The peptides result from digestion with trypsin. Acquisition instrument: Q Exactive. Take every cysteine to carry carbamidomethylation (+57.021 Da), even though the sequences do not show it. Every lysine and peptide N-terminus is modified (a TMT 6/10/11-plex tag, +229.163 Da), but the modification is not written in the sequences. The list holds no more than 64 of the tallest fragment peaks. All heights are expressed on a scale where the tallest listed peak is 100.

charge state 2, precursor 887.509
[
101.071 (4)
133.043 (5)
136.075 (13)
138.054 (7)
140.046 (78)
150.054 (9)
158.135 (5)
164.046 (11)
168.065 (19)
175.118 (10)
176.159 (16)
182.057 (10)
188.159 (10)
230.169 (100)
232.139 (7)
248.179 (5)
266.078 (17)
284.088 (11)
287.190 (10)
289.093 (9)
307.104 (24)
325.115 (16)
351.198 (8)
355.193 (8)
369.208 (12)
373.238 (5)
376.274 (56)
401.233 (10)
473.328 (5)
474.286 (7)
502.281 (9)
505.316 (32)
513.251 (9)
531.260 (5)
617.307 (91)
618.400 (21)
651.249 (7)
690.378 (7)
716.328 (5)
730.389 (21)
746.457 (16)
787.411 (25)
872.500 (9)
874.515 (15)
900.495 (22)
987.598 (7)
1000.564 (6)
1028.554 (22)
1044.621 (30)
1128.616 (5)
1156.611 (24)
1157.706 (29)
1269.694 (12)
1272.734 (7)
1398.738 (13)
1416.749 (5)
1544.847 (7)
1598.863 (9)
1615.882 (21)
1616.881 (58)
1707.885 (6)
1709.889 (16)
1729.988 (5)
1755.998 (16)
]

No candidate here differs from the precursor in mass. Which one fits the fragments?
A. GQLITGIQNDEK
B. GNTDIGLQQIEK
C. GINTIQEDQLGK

Option B. Totals of matched b and y ions: 5 for A, 20 for B and 3 for C.

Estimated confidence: 99%
Interpreted peaks:
- 376.274: y1+ +K
- 505.316: y2+ +E
- 618.400: y3+ +I
- 746.457: y4+ +Q
- 874.515: y5+ +Q
- 987.598: y6+ +L
- 1044.621: y7+ +G
- 1157.706: y8+ +I
- 1272.734: y9+ +D
- 287.190: b1+ +G
- 401.233: b2+ +N
- 502.281: b3+ +T
- 617.307: b4+ +D
- 730.389: b5+ +I
- 787.411: b6+ +G
- 900.495: b7+ +L
- 1028.554: b8+ +Q
- 1156.611: b9+ +Q
- 1269.694: b10+ +I
- 1398.738: b11+ +E
- 373.238: a2+
- 474.286: a3+
- 872.500: a7+
- 1000.564: a8+
- 1128.616: a9+
- 101.071: imm Q
- 230.169: cleaved tag